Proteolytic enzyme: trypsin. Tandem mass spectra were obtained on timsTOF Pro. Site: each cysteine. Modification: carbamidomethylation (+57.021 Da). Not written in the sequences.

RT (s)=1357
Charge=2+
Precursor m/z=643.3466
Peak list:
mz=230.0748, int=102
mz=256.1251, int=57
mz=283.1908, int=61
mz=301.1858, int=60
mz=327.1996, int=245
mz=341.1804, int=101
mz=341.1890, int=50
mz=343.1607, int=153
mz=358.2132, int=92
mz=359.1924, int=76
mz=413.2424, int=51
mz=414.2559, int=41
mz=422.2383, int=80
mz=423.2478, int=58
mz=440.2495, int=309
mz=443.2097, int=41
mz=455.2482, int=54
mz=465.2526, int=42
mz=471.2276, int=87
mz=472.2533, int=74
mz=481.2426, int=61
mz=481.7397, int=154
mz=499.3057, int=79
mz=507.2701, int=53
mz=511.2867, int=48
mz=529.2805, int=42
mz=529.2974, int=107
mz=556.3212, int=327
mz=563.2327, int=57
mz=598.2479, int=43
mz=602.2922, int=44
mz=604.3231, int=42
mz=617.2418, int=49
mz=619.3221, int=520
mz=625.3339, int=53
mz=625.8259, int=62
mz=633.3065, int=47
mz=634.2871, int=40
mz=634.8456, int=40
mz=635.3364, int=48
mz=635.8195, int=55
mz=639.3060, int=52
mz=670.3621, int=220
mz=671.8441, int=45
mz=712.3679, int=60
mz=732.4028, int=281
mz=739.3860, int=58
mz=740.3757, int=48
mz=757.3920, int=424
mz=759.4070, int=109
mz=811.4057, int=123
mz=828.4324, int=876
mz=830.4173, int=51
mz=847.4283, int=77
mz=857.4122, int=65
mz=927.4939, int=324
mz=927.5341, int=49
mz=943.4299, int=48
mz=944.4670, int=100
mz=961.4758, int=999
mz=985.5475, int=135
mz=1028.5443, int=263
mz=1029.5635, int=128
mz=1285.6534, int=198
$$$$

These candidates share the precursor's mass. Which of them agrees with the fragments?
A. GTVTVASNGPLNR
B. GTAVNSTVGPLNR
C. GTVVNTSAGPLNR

The answer is A, GTVTVASNGPLNR. Matched b and y fragment ions: 9 for A, 3 for B and 4 for C.

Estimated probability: 0.99
Assignments: b4-H2O (341.1804), b4 (359.1924), b5-H2O (440.2495), y9-H2O++ (455.2482), y4 (499.3057), b6-H2O (511.2867), b6 (529.2974), y5 (556.3212), y6 (670.3621), b8-H2O (712.3679), y7-H2O (739.3860), y7-NH3 (740.3757), y7 (757.3920), y8-NH3 (811.4057), y8 (828.4324), y9 (927.4939), y10 (1028.5443)